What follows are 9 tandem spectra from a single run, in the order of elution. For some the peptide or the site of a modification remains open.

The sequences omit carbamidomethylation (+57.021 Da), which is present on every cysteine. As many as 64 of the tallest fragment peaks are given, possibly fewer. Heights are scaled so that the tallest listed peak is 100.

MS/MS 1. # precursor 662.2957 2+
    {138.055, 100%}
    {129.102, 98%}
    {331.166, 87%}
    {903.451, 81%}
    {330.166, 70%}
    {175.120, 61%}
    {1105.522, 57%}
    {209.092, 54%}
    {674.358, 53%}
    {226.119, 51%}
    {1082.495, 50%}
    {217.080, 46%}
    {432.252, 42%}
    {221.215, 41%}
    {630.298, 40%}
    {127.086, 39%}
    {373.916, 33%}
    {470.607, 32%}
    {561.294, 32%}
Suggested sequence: AM(ox)DSNDIEKER
Confidence: 99%
Lower-ranked matches: none found
Fragment annotation:
* 175.120 = y1
* 432.252 = y3
* 561.294 = y4
* 903.451 = y7
* 1105.522 = y9
* 630.298 = prec-CH4SO(2+)

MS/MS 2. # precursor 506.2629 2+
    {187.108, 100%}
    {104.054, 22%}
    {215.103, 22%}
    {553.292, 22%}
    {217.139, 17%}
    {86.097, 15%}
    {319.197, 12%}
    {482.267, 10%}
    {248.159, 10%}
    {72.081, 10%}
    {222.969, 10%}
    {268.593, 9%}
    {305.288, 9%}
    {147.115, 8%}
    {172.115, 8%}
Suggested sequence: DVMIAYATK
Confidence: 99%
Lower-ranked matches: none found
Fragment annotation:
* 147.115 = y1
* 248.159 = y2
* 319.197 = y3
* 482.267 = y4
* 553.292 = y5
* 215.103 = b2
* 187.108 = a2
* 72.081 = V immonium
* 86.097 = L/I immonium
* 104.054 = M immonium

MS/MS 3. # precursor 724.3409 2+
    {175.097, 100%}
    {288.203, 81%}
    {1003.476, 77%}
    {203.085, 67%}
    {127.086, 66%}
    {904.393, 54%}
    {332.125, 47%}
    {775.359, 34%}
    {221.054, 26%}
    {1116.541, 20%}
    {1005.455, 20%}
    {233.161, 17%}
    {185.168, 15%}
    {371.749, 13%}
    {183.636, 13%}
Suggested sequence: AMEIVENEEDLR
Confidence: 99%
Lower-ranked matches: none found
Fragment annotation:
* 288.203 = y2
* 775.359 = y6
* 904.393 = y7
* 1003.476 = y8
* 1116.541 = y9
* 203.085 = b2
* 332.125 = b3

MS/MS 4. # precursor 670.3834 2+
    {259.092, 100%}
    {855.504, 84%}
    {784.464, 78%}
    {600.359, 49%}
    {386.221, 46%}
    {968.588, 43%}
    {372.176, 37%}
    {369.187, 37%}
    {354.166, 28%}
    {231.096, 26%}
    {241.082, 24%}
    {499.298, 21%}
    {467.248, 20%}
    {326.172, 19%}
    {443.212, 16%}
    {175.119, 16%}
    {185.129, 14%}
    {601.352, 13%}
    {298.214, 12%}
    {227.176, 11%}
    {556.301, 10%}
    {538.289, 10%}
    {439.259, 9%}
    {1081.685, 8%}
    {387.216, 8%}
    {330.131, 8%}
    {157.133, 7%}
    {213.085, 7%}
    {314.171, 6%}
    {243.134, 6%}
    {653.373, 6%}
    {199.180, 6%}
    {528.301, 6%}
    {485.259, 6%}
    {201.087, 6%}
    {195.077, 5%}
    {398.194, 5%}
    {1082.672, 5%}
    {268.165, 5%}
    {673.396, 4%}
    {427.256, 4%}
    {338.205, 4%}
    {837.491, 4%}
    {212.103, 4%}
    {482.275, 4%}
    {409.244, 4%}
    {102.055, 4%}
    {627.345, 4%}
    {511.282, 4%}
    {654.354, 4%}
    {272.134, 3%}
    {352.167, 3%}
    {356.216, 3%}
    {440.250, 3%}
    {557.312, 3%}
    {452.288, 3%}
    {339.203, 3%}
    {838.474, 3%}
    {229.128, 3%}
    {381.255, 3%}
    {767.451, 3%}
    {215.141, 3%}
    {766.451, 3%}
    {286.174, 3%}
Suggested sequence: EEILALATLPNR
Confidence: 99%
Lower-ranked matches: none found
Fragment annotation:
* 175.119 = y1
* 499.298 = y4
* 784.464 = y7
* 855.504 = y8
* 968.588 = y9
* 259.092 = b2
* 372.176 = b3
* 485.259 = b4
* 556.301 = b5
* 272.134 = y2-NH3
* 369.187 = y3-NH3
* 482.275 = y4-NH3
* 653.373 = y6-H2O
* 654.354 = y6-NH3
* 766.451 = y7-H2O
* 837.491 = y8-H2O
* 838.474 = y8-NH3
* 241.082 = b2-H2O
* 354.166 = b3-H2O
* 467.248 = b4-H2O
* 538.289 = b5-H2O
* 102.055 = a1
* 231.096 = a2
* 528.301 = a5
* 157.133 = internal LA-CO
* 185.129 = internal LA
* 199.180 = internal IL-CO
* 212.103 = internal PN
* 227.176 = internal IL
* 243.134 = internal EI
* 268.165 = internal LAT-H2O
* 286.174 = internal LAT
* 298.214 = internal ILA
* 338.205 = internal EIL-H2O
* 356.216 = internal EIL
* 427.256 = internal EILA

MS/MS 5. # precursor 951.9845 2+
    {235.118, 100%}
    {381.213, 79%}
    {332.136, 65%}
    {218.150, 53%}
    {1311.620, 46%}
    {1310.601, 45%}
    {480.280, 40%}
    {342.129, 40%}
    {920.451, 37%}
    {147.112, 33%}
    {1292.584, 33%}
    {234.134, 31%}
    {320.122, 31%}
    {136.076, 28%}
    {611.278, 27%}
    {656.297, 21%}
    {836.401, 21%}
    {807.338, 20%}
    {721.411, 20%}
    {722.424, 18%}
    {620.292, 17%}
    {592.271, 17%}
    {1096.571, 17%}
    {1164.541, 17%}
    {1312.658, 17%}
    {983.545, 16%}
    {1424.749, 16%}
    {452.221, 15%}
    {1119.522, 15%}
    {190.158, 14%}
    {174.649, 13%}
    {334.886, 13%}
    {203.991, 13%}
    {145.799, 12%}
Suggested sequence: HPDEINTLFDGAIVYAK
Confidence: 99%
Lower-ranked matches: none found
Fragment annotation:
* 147.112 = y1
* 218.150 = y2
* 381.213 = y3
* 480.280 = y4
* 235.118 = b2
* 592.271 = b5
* 920.451 = b8
* 620.292 = b11(2+)
* 1310.601 = b12
* 332.136 = b3-H2O
* 1164.541 = b10-H2O
* 611.278 = b11-H2O(2+)
* 1292.584 = b12-H2O
* 320.122 = internal FDG
* 342.129 = internal PDE
* 136.076 = Y immonium

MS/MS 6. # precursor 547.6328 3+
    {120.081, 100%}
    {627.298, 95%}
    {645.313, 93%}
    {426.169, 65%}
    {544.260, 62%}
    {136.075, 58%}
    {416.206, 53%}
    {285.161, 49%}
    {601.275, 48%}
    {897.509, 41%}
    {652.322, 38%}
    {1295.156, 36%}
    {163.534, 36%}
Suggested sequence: RQMQTVFYDILVK
Confidence: 90%
Lower-ranked matches: none found
Fragment annotation:
* 897.509 = y7
* 416.206 = b3
* 544.260 = b4
* 645.313 = b5
* 627.298 = b5-H2O
* 426.169 = internal FYD
* 120.081 = F immonium
* 136.075 = Y immonium

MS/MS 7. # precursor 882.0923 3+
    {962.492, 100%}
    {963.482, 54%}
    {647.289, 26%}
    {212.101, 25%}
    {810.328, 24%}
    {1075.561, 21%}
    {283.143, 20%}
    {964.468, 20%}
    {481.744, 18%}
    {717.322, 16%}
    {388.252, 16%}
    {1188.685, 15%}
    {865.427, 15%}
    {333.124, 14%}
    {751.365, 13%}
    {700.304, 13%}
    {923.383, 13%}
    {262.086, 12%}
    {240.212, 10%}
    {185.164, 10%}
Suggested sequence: FGEEALYQDAM(ox)NALLPNAYEAAVK
Confidence: 60%
Lower-ranked matches: none found
Fragment annotation:
* 388.252 = y4
* 865.427 = y8
* 962.492 = y9
* 481.744 = y9(2+)
* 1075.561 = y10
* 1188.685 = y11
* 647.289 = b6
* 212.101 = internal PN

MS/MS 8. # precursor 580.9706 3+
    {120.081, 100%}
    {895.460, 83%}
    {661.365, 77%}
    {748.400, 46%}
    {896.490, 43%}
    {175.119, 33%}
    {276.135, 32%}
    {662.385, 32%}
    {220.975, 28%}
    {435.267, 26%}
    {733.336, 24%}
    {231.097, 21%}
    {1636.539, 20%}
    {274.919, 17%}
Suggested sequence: FQTENILFSPEFLR
Confidence: 90%
Lower-ranked matches: none found
Fragment annotation:
* 175.119 = y1
* 435.267 = y3
* 661.365 = y5
* 748.400 = y6
* 895.460 = y7
* 276.135 = b2
* 231.097 = internal TE
* 120.081 = F immonium

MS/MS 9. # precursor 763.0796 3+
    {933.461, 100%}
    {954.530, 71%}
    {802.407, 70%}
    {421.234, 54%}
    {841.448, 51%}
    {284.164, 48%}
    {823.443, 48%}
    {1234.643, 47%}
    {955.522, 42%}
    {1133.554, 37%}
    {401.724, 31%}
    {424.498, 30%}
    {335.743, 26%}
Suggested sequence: KGQLAQNTIVTTVMSNLGFHK
Confidence: 90%
Lower-ranked matches: none found
Fragment annotation:
* 802.407 = y7
* 933.461 = y8
* 1234.643 = y11
* 841.448 = b8
* 421.234 = b8(2+)
* 954.530 = b9
* 823.443 = b8-H2O

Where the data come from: Species listed for the study: Streptococcus pneumoniae TIGR4 and Streptococcus pneumoniae D39. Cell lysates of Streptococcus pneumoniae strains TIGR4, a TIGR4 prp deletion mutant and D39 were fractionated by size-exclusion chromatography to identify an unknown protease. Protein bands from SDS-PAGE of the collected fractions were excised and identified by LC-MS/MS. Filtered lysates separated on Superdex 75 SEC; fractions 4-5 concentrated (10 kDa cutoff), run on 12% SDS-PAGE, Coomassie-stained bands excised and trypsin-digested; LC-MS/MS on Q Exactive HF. Digestion was done with trypsin. Measured on Q Exactive HF.